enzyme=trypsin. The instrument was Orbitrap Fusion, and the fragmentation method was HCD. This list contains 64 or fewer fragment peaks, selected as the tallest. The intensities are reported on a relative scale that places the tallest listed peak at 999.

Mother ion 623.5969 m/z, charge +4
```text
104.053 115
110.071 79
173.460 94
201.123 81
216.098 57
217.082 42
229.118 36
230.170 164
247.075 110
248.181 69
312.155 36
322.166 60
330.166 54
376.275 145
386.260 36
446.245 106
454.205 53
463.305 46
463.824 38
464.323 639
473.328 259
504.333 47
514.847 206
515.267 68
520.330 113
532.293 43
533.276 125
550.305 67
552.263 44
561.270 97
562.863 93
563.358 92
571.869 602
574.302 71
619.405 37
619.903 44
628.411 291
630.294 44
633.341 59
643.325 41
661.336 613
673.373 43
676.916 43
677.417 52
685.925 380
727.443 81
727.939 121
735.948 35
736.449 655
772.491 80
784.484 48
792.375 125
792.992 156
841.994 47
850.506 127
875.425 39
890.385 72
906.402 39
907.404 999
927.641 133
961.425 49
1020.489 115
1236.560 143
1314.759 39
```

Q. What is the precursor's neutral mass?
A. 2490.358 Da, found by subtracting 1.00728 from the m/z and multiplying the difference by 4.

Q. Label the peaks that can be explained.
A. [(376.275, "y1"), (473.328, "y2"), (927.641, "y4"), (464.323, "y4^2"), (514.847, "y5^2"), (571.869, "y6^2"), (628.411, "y7^2"), (685.925, "y8^2"), (736.449, "y9^2"), (792.992, "y10^2"), (850.506, "y11^2"), (446.245, "b2"), (533.276, "b3"), (661.336, "b4"), (792.375, "b5"), (907.404, "b6"), (1020.489, "b7"), (1236.560, "b9"), (562.863, "y6-H2O^2"), (563.358, "y6-NH3^2"), (619.405, "y7-H2O^2"), (619.903, "y7-NH3^2"), (676.916, "y8-H2O^2"), (677.417, "y8-NH3^2"), (727.443, "y9-H2O^2"), (727.939, "y9-NH3^2"), (784.484, "y10-NH3^2"), (841.994, "y11-NH3^2"), (515.267, "b3-H2O"), (643.325, "b4-H2O"), (890.385, "b6-NH3"), (633.341, "a4"), (201.123, "DI-CO internal"), (216.098, "SQ internal"), (217.082, "ES internal"), (229.118, "DI internal"), (247.075, "MD internal"), (312.155, "DIT-H2O internal"), (330.166, "DIT internal"), (104.053, "imm M"), (230.170, "tag ion")]

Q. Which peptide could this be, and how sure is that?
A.
  [+229.1629]-SESQMDITDINTPK[+229.1629]PK[+229.1629] (99%)

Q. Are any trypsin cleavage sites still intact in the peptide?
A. No.

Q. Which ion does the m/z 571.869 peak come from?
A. m/z 571.869 is due to y6^2, that is, the last 6 residues (NTPKPK), charge 2+.